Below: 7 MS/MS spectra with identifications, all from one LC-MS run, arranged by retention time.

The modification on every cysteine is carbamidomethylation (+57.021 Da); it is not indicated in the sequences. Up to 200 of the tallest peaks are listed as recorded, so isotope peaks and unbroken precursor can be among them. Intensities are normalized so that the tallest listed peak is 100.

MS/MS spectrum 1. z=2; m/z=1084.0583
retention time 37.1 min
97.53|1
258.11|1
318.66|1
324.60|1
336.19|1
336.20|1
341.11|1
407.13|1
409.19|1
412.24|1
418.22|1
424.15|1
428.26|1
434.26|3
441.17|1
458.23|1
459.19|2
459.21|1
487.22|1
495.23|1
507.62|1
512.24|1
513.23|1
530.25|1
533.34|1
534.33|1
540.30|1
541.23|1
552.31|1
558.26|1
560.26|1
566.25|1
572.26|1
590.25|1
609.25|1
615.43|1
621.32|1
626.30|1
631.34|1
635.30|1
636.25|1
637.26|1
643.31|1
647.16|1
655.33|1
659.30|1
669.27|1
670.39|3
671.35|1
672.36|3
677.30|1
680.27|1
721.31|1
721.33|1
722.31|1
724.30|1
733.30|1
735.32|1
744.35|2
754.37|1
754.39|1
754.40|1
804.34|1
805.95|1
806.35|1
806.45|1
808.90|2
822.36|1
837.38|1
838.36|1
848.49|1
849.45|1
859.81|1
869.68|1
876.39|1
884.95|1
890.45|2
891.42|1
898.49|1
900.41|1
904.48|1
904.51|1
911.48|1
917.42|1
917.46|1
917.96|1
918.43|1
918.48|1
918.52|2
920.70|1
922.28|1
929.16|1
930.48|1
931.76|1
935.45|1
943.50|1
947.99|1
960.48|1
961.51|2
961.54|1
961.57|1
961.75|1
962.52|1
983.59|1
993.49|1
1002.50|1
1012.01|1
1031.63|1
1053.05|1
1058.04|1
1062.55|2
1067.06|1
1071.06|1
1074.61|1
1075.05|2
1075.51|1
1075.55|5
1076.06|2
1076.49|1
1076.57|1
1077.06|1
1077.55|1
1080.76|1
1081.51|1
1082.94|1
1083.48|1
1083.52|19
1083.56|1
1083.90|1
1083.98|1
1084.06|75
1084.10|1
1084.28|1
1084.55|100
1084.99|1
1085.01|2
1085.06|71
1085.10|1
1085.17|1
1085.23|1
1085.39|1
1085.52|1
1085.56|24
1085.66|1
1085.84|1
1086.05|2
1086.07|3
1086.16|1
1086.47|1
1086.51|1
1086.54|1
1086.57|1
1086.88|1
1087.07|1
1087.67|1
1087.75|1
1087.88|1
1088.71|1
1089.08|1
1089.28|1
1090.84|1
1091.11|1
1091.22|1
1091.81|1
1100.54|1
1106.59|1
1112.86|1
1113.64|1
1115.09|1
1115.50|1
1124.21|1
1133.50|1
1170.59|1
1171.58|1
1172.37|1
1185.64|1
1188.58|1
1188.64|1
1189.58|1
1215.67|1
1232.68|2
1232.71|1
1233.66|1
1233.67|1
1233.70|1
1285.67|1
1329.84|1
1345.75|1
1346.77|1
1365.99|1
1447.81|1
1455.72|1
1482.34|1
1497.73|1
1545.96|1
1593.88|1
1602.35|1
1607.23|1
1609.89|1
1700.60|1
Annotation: y4 434.26 | y5 +V 533.34 | y6 +H 670.39 | y8 +PH 904.48 | y9 +G 961.51 | y10 +I 1074.61 | y12 +GT 1232.68 | y13 +I 1345.75 | y15 +YT 1609.89 | b3 +AGE 258.11 | b5 +SN 459.19 | b6 +V 558.26 | b7 +Y 721.31 | b8 +T 822.36 | b9 +I 935.45 | b15 1497.73 | b19(2+) 960.48 | y9-H2O 943.50 | y12-NH3 1215.67 | b5-H2O 441.17 | b6-NH3 541.23 | b9-H2O 917.46 | b11-H2O 1075.51 | b11-NH3 1076.49 | b12-H2O 1188.58 | b12-NH3 1189.58 | b16-H2O(2+) 808.90 | b20-NH3(2+) 1002.50 | precursor-H2O(2+) 1075.05 | precursor-NH3(2+) 1075.55 | precursor(2+) 1084.06 | internal HVV 336.20 | precursor-NH3(2+) M+1 1076.06 | precursor-NH3(2+) M+2 1076.57 | y12 M+1 1233.67
Proposed peptides:
1) AGESNVYTIGTIGPHHVVSTK	almost certain, 99%
Modified residues: none
Calculated monoisotopic mass: 2166.1069 Da

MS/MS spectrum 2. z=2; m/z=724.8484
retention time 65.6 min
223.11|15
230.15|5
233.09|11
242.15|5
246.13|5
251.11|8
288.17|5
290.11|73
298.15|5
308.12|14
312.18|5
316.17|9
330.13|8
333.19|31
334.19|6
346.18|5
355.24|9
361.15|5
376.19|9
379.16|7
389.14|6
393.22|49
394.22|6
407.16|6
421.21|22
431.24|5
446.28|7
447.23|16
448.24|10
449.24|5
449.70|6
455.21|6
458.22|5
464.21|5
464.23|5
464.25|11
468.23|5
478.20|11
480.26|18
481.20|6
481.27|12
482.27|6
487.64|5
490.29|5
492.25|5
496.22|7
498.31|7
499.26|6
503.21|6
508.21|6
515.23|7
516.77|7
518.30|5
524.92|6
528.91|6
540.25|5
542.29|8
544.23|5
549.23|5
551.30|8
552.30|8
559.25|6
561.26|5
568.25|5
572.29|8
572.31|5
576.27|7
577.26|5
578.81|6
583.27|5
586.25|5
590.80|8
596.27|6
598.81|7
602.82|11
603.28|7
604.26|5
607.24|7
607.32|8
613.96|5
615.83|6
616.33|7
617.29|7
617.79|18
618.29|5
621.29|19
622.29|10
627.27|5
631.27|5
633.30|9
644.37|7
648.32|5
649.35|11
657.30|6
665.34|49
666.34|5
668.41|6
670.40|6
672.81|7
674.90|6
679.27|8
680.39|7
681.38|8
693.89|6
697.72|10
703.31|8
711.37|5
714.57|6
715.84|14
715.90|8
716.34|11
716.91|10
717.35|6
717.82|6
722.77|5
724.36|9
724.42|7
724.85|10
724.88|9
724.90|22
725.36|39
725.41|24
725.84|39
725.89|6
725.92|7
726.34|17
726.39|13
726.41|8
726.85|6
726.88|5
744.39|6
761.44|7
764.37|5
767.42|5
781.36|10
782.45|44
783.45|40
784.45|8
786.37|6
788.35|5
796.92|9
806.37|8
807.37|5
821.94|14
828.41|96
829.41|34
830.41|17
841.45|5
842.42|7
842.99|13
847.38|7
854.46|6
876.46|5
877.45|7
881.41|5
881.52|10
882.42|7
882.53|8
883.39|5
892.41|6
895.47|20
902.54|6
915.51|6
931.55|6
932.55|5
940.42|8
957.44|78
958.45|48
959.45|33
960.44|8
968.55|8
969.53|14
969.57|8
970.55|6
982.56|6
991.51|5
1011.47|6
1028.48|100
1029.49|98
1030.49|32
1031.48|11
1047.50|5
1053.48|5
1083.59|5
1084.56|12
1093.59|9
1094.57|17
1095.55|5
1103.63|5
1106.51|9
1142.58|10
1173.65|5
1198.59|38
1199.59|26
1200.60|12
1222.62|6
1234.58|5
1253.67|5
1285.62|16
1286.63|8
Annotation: y2 +WK 333.19 | y3 +F 480.26 | y4 +A 551.30 | y5 +N 665.34 | y6 +Y 828.41 | y7 +E 957.44 | y8 +A 1028.48 | y10 +GL 1198.59 | y11 +S 1285.62 | b2 +YS 251.11 | b3 +G 308.12 | b4 +L 421.21 | b5 +A 492.25 | b6 +E 621.29 | y5-NH3 648.32 | y7-NH3 940.42 | y8-NH3 1011.47 | y10-H2O(2+) 590.80 | b2-H2O 233.09 | b3-H2O 290.11 | b6-H2O 603.28 | a2 223.11 | a4 393.22 | a5 464.25 | precursor-H2O(2+) 715.84 | precursor(2+) 724.85 | internal GLA 242.15 | internal EYN 407.16 | internal AEYN 478.20 | internal YNAF 496.22 | y2 M+1 334.19 | a4 M+1 394.22 | y3 M+1 481.27 | y3 M+2 482.27 | b6 M+1 622.29 | y5 M+1 666.34 | y6 M+1 829.41 | y6 M+2 830.41 | y7 M+1 958.45 | y7 M+2 959.45 | y8 M+1 1029.49 | y8 M+2 1030.49 | y8 M+3 1031.48 | y10 M+1 1199.59 | y10 M+2 1200.60 | y11 M+1 1286.63
Proposed peptides:
1) YSGLAEYNAFWK	almost certain, 99%
Modified residues: none
Calculated monoisotopic mass: 1447.6772 Da

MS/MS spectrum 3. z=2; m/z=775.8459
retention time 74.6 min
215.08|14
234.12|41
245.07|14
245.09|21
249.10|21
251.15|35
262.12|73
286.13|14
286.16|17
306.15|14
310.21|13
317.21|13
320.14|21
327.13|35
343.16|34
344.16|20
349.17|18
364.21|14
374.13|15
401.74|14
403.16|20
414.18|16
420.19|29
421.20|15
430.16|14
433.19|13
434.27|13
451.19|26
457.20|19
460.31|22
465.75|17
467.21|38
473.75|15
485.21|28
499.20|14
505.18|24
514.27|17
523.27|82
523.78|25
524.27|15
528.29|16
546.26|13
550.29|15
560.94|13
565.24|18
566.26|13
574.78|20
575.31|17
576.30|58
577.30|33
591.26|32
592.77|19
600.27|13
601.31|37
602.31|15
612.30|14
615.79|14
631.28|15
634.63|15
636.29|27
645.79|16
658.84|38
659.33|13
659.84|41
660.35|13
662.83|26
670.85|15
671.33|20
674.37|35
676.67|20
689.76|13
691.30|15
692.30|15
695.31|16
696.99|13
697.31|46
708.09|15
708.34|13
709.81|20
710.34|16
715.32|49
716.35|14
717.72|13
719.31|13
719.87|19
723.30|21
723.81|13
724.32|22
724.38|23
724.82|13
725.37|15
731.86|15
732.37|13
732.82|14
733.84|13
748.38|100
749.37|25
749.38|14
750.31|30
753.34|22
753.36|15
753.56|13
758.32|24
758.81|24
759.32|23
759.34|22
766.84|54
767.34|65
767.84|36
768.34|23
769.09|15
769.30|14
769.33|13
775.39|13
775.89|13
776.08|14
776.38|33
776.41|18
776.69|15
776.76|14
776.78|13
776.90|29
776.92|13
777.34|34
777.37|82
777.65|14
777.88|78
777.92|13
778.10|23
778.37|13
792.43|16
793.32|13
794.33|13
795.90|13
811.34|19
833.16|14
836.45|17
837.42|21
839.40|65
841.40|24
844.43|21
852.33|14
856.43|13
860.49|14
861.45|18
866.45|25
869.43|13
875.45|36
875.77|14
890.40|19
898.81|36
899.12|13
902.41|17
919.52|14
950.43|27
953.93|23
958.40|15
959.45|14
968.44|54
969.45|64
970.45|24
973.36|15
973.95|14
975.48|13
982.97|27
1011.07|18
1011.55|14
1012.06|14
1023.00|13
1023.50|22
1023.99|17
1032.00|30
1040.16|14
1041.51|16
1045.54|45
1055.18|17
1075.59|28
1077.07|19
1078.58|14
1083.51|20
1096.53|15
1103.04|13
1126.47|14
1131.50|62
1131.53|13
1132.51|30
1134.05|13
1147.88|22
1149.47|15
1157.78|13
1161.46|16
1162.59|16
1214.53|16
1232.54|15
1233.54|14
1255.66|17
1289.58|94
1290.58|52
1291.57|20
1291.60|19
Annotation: y6 724.38 | y7 +D 839.40 | y8 +E 968.44 | y9 +Y 1131.50 | y9(2+) 566.26 | y11 +GT 1289.58 | b2 +NF 262.12 | b4 +GT 420.19 | y8-H2O 950.43 | y10-H2O 1214.53 | y11-H2O(2+) 636.29 | b2-NH3 245.09 | b4-NH3 403.16 | b5-H2O 565.24 | a2 234.12 | precursor-H2O(2+) 766.84 | precursor-NH3(2+) 767.34 | internal FGT 306.15 | b4 M+1 421.20 | y6 M+1 725.37 | precursor-NH3(2+) M+1 767.84 | precursor-NH3(2+) M+2 768.34 | y8 M+1 969.45 | y8 M+2 970.45 | y9 M+1 1132.51 | y11 M+1 1290.58 | y11 M+2 1291.57
Proposed peptides:
1) NFGTYEDFMEGLK	highly likely, 90%
Modified residues: none
Calculated monoisotopic mass: 1549.6759 Da

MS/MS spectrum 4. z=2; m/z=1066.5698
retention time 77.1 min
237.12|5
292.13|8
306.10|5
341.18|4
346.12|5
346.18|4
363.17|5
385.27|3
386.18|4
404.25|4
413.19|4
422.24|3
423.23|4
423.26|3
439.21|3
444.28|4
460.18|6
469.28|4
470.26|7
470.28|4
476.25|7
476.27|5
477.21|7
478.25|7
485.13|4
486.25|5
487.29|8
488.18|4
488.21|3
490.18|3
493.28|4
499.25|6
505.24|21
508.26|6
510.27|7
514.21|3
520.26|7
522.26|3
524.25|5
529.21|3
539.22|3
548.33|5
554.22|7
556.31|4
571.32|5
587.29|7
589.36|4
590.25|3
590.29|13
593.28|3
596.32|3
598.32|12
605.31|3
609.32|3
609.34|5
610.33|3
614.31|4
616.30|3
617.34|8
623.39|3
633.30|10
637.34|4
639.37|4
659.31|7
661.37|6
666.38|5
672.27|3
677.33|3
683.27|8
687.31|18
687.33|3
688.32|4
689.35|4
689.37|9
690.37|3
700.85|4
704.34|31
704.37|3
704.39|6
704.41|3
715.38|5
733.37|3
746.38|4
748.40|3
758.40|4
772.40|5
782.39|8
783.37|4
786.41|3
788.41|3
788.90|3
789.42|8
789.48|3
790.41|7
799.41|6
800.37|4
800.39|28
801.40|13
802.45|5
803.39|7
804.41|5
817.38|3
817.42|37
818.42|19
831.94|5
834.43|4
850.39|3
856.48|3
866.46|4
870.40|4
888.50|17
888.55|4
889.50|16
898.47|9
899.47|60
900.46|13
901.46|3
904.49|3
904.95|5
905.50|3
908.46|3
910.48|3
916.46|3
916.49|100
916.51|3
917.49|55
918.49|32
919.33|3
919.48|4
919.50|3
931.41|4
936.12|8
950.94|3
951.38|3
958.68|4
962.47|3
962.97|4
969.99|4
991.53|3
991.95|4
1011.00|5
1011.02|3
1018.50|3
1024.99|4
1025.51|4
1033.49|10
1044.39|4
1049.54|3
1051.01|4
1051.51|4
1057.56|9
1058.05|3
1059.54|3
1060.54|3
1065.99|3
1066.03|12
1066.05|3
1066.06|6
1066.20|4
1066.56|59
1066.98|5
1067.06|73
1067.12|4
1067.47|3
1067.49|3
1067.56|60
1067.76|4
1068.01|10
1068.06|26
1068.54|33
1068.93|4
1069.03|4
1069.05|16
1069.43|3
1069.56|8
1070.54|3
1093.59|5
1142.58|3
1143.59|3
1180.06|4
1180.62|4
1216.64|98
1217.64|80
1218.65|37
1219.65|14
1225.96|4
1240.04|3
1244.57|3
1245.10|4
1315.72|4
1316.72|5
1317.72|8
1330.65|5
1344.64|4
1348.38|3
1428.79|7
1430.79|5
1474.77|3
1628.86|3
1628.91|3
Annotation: y9 991.53 | y11 +PQ 1216.64 | y12 +V 1315.72 | y13 +L 1428.79 | b5 505.24 | b6 +Q 633.30 | b7 +A 704.34 | b8 +L 817.42 | b9 +V 916.49 | b5-NH3 488.21 | b7-NH3 687.31 | b8-H2O 799.41 | b8-NH3 800.39 | b9-H2O 898.47 | b9-NH3 899.47 | a8 789.42 | a9 888.50 | precursor-H2O(2+) 1057.56 | precursor-NH3(2+) 1058.05 | precursor(2+) 1066.56 | internal YQ 292.13 | internal YQA 363.17 | internal YQAL 476.25 | b8-NH3 M+1 801.40 | b8 M+1 818.42 | a9 M+1 889.50 | b9 M+1 917.49 | b9 M+2 918.49 | b9 M+3 919.50 | precursor(2+) M+1 1067.06 | y11 M+1 1217.64 | y11 M+2 1218.65 | y11 M+3 1219.65 | y12 M+1 1316.72 | y12 M+2 1317.72
Proposed peptides:
1) GGINYQALVPQTSLDLDTVK	highly likely, 90%
Modified residues: none
Calculated monoisotopic mass: 2131.1161 Da

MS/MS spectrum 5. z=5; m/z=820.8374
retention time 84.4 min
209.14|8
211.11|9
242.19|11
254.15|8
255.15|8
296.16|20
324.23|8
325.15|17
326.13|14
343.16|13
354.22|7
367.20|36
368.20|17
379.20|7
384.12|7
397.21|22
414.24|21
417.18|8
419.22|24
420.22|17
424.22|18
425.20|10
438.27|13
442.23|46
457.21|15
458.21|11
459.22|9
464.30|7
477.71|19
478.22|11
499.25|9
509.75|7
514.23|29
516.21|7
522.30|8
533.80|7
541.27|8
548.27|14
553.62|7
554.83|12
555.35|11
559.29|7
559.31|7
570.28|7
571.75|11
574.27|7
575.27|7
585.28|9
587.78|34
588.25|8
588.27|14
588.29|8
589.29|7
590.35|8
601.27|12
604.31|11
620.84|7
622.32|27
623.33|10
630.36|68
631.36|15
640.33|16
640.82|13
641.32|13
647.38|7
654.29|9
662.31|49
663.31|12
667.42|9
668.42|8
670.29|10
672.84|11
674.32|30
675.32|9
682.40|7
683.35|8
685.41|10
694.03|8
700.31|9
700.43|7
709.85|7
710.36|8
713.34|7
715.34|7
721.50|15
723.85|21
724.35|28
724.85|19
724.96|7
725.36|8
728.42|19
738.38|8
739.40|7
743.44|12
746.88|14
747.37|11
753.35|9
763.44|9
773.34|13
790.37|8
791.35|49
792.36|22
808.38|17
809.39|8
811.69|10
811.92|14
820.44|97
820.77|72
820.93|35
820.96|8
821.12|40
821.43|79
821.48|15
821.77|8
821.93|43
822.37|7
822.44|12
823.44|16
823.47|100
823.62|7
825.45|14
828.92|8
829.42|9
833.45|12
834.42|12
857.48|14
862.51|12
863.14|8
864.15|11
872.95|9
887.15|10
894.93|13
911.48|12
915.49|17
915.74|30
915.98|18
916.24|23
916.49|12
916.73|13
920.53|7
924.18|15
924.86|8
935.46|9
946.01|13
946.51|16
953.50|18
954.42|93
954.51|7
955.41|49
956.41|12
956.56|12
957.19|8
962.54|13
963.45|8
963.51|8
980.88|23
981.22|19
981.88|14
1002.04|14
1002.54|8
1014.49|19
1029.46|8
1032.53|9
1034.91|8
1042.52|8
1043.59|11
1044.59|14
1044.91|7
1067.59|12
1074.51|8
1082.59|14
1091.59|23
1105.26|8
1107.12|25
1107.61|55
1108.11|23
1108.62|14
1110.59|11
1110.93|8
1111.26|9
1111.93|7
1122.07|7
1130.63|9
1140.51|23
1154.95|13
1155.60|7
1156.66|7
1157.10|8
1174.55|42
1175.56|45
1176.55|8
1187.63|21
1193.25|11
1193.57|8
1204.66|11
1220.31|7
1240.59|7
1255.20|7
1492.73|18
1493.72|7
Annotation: y4 419.22 | y5 +E 548.27 | y6 +N 662.31 | y7 +E 791.35 | y8 +Y 954.42 | y8(2+) 477.71 | y10 +SV 1140.51 | y14 1492.73 | y14(2+) 746.88 | y19(2+) 1002.04 | y21(2+) +PI 1107.12 | y22(2+) +V 1156.66 | y26(3+) 924.18 | y28(3+) +GI 980.88 | y32(3+) 1110.59 | y35(3+) +PTM 1220.31 | b3 +QVD 343.16 | b4 +V 442.23 | b6 +PT 640.33 | b10 1029.46 | b17(2+) 894.93 | y7-H2O 773.34 | b2-NH3 211.11 | b3-H2O 325.15 | b3-NH3 326.13 | b4-H2O 424.22 | b4-NH3 425.20 | b6-H2O 622.32 | b7-H2O 753.35 | b18-H2O(2+) 935.46 | internal PGV 254.15 | internal PIL 324.23 | internal PTMS 417.18 | internal PTMSGN 588.25 | y8(2+) M+1 478.22 | b6-H2O M+1 623.33 | y6 M+1 663.31 | y7 M+1 792.36 | y8 M+1 955.41 | y8 M+2 956.41 | y28(3+) M+1 981.22 | y19(2+) M+1 1002.54 | y21(2+) M+1 1107.61 | y21(2+) M+2 1108.11 | y21(2+) M+3 1108.62 | y32(3+) M+1 1110.93 | y32(3+) M+2 1111.26
Proposed peptides:
1) QVDVPTMSGNMGILAHHVPILGVLKPGVVSVYENEGNTK	highly likely, 90%
Modified residues: none
Calculated monoisotopic mass: 4099.1235 Da

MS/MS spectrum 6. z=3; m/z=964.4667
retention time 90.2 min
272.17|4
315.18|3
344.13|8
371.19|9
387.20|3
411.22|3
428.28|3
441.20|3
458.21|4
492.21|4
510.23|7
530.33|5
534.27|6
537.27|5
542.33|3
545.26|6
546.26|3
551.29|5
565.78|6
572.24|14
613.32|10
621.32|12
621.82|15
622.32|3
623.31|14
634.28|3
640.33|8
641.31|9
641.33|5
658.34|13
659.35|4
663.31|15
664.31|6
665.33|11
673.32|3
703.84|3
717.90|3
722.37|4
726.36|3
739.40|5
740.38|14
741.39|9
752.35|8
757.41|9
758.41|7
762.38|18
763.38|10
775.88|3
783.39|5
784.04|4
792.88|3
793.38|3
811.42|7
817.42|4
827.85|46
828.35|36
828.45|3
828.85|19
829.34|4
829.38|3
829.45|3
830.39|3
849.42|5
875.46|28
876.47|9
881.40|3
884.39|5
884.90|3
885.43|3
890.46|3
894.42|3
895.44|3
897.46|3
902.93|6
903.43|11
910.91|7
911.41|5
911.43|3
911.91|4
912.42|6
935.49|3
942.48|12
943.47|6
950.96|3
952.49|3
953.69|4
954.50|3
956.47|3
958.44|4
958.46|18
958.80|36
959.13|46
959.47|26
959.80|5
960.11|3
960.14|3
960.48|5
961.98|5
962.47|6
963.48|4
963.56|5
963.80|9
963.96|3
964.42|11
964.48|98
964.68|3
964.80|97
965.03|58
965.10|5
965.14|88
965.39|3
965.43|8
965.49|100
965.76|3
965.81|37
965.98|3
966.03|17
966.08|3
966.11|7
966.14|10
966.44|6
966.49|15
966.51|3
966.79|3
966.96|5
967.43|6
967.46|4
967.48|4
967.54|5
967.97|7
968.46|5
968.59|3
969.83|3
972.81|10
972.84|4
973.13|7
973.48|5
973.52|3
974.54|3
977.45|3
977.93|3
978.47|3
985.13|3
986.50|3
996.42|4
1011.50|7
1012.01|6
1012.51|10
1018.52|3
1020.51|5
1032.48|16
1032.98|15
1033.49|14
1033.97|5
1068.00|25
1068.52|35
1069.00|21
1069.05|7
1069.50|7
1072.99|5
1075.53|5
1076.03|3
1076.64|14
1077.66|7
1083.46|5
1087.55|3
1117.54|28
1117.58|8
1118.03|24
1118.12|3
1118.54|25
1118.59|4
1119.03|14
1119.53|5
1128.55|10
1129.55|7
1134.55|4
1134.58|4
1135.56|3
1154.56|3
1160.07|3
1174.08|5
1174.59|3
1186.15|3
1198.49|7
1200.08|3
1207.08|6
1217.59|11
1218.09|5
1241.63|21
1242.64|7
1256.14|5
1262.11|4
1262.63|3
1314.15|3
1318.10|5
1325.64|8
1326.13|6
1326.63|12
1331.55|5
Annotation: y5 634.28 | y6 +K 762.38 | y7 +L 875.46 | y9 +AE 1075.53 | y16(2+) 902.93 | y17(2+) +Q 966.96 | y18(2+) +M 1032.48 | y19(2+) +A 1068.00 | y20(2+) +V 1117.54 | y21(2+) +I 1174.08 | y22(2+) +S 1217.59 | y24(2+) +ES 1325.64 | b3 +QLE 371.19 | b5 +SS 545.26 | b6 +I 658.34 | b7 +V 757.41 | b8 +A 828.45 | b10 +MQ 1087.55 | y8-H2O 986.50 | y16-NH3(2+) 894.42 | y17-NH3(2+) 958.44 | b4-NH3 441.20 | b6-H2O 640.33 | b6-NH3 641.31 | b7-H2O 739.40 | b7-NH3 740.38 | b8-NH3 811.42 | precursor-H2O(3+) 958.46 | precursor-NH3(3+) 958.80 | b6-H2O M+1 641.33 | b6 M+1 659.35 | b7-NH3 M+1 741.39 | b7 M+1 758.41 | y6 M+1 763.38 | y7 M+1 876.47 | y16(2+) M+1 903.43 | precursor-NH3(3+) M+1 959.13 | precursor-NH3(3+) M+2 959.47 | precursor-NH3(3+) M+3 959.80 | y17(2+) M+1 967.46 | y18(2+) M+1 1032.98 | y18(2+) M+2 1033.49 | y20(2+) M+1 1118.03 | y20(2+) M+2 1118.54 | y20(2+) M+3 1119.03 | y21(2+) M+1 1174.59 | y22(2+) M+1 1218.09 | y24(2+) M+1 1326.13 | y24(2+) M+2 1326.63
Proposed peptides:
1) QLESSIVAMQSDLDEAVAELKNSEER	almost certain, 99%
Modified residues: none
Calculated monoisotopic mass: 2890.3866 Da

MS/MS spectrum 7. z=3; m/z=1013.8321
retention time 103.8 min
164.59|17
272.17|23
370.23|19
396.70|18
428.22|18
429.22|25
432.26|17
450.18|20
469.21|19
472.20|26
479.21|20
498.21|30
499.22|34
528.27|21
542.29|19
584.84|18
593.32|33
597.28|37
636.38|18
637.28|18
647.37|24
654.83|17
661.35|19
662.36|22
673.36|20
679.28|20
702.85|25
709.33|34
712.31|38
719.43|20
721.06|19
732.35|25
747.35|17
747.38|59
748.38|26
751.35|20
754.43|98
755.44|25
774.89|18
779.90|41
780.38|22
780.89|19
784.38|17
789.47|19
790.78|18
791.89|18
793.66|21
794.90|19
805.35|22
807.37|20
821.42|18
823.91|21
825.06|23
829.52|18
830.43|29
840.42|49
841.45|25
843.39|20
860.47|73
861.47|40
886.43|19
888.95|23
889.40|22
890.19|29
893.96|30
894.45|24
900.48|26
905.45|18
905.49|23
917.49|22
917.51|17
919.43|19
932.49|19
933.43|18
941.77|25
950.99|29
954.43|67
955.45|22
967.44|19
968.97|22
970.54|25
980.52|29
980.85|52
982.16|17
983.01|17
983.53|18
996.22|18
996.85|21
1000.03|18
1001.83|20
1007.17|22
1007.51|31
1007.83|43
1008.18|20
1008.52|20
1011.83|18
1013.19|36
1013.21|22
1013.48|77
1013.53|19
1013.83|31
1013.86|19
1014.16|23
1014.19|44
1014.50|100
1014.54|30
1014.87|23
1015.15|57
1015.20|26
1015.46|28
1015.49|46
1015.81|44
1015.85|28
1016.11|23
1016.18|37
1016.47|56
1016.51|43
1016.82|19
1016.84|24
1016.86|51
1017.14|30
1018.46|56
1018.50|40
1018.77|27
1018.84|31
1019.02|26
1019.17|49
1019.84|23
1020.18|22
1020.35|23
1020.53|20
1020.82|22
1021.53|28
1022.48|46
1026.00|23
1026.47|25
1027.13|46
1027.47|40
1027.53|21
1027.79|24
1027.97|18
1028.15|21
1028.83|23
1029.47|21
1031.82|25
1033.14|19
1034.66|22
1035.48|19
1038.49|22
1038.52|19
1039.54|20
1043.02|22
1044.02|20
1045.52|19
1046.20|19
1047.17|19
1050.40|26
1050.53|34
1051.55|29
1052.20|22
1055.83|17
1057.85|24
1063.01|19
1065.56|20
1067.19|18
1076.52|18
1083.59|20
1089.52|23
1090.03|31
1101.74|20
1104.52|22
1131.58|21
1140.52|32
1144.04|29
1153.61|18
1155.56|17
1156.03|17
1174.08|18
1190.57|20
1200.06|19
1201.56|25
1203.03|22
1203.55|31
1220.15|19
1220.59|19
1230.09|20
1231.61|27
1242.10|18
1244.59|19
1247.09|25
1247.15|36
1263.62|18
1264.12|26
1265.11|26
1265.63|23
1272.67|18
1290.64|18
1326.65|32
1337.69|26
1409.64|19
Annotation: y3 +YCR 498.21 | y4 +V 597.28 | y5 +D 712.31 | y7 +EI 954.43 | y8 +W 1140.52 | y15(2+) 968.97 | y16(2+) +D 1026.47 | y19(2+) +IYA 1200.06 | b5 528.27 | b7 +II 754.43 | b8 +Y 917.49 | y11-H2O(2+) 732.35 | precursor(3+) 1013.83 | b7 M+1 755.44 | precursor(3+) M+1 1014.16
Proposed peptides:
1) VELEGIIYADNQNVVELWEIDVYCR	highly likely, 90%
Modified residues: only the fixed ones
Calculated monoisotopic mass: 3038.4695 Da

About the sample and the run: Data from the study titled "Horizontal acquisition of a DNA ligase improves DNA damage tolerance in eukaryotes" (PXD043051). The sample analysed here came from Adineta vaga. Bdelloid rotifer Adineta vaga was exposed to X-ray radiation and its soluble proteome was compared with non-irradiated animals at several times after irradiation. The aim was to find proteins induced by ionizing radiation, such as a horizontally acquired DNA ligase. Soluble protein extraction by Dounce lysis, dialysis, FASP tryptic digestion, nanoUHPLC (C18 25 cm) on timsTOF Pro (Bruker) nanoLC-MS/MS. Experimental condition: material: whole animal soluble protein extract. The protein sample was treated with trypsin for digestion. Instrument: timsTOF Pro.